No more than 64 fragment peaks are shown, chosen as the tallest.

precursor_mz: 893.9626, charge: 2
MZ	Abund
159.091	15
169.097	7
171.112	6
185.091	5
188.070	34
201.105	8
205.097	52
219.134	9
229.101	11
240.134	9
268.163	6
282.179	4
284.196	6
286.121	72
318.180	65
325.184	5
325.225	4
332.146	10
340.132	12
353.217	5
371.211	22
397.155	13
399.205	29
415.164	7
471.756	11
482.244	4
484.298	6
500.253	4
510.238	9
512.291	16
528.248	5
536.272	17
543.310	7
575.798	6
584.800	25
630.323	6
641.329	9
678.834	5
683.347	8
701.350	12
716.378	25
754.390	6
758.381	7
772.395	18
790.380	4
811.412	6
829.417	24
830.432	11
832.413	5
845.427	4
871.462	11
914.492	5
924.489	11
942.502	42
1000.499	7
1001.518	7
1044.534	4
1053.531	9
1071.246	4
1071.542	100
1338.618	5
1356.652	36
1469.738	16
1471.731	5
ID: APALGGSFAGIEPMGLLW (very likely, 95%)
Mods: none
Molecular formula: C84H127N19O22S
Theoretical neutral mass: 1785.9124 Da
Precursor error: -1.0 ppm
Measured neutral mass: 1785.911 Da
Specificity: one end was not made by the enzyme
Order taken from the database: A1-P2, G5-A9, P13-G15
Matched peaks: 1071.542 [b12], 286.121 [internal-PMG], 318.180 [y2], 205.097 [y1], 942.502 [b11], 1356.652 [b15], 399.205 [internal-PMGL], 716.378 [y6], 829.417 [b10], 772.395 [b9], 512.291 [internal-PMGLL], 1469.738 [b16], 159.091 [imm W], 229.101 [internal-PM], 924.489 [b11-H2O], 1053.531 [b12-H2O], 240.134 [b3], 201.105 [internal-PM-CO], 683.347 [b8-H2O], 169.097 [b2], 415.164 [internal-EPMG], 754.390 [b9-H2O], 171.112 [internal-LG], 284.196 [internal-GLL], 811.412 [b10-H2O], 353.217 [b4], 845.427 [y7], 282.179 [internal-PAL]

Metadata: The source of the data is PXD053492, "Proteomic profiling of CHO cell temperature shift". Sample species: Cricetulus griseus. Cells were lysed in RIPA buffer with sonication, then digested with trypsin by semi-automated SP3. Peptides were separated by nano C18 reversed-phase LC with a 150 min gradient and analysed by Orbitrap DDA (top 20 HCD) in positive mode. Conditions of this sample: strain: CHO-K1 (monoclonal antibody producing); material: cells; medium: SFM-II; treatment: temperature shift to 31 °C. The sample was digested using trypsin. The measurements used Orbitrap Eclipse as the mass spectrometer and HCD for fragmentation.